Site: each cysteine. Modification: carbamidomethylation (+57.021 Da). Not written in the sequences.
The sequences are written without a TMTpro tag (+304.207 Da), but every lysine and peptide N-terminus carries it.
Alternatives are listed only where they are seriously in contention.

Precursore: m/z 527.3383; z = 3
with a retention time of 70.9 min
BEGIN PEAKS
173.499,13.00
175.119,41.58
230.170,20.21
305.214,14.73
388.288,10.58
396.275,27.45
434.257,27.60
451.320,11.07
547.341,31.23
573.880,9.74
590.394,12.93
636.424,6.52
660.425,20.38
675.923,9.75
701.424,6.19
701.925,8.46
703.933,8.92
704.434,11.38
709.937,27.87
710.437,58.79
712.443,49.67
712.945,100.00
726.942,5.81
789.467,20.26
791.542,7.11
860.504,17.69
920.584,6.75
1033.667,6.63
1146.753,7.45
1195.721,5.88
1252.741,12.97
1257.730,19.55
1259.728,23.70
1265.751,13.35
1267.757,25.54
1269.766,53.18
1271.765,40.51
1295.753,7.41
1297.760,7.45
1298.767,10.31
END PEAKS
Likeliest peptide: ELLEVIQK
Confidence: weak, 60%
Alternatives: EILQDLIK (very weak, 20%)
Observed mass: 1578.993 Da
Ions assigned, taking the likeliest candidate:
BEGIN PEAKS
173.499,13.00 (n/a)
175.119,41.58 (n/a)
230.170,20.21 (n/a)
305.214,14.73 (n/a)
388.288,10.58 (n/a)
396.275,27.45 (y4^2+)
434.257,27.60 (b1)
451.320,11.07 (y1)
547.341,31.23 (b2)
573.880,9.74 (y7^2+)
590.394,12.93 (n/a)
636.424,6.52 (n/a)
660.425,20.38 (b3)
675.923,9.75 (n/a)
701.424,6.19 (n/a)
701.925,8.46 (n/a)
703.933,8.92 (n/a)
704.434,11.38 (n/a)
709.937,27.87 (n/a)
710.437,58.79 (n/a)
712.443,49.67 (n/a)
712.945,100.00 (n/a)
726.942,5.81 (n/a)
789.467,20.26 (b4)
791.542,7.11 (y4)
860.504,17.69 (n/a)
920.584,6.75 (y5)
1033.667,6.63 (y6)
1146.753,7.45 (y7)
1195.721,5.88 (n/a)
1252.741,12.97 (n/a)
1257.730,19.55 (n/a)
1259.728,23.70 (n/a)
1265.751,13.35 (n/a)
1267.757,25.54 (n/a)
1269.766,53.18 (n/a)
1271.765,40.51 (n/a)
1295.753,7.41 (n/a)
1297.760,7.45 (n/a)
1298.767,10.31 (n/a)
END PEAKS

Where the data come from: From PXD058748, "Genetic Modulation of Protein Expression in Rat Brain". Species of origin: Rattus norvegicus. Experimental condition: material: whole brain. Digested with trypsin. Recorded with HCD fragmentation (instrument: Orbitrap Fusion).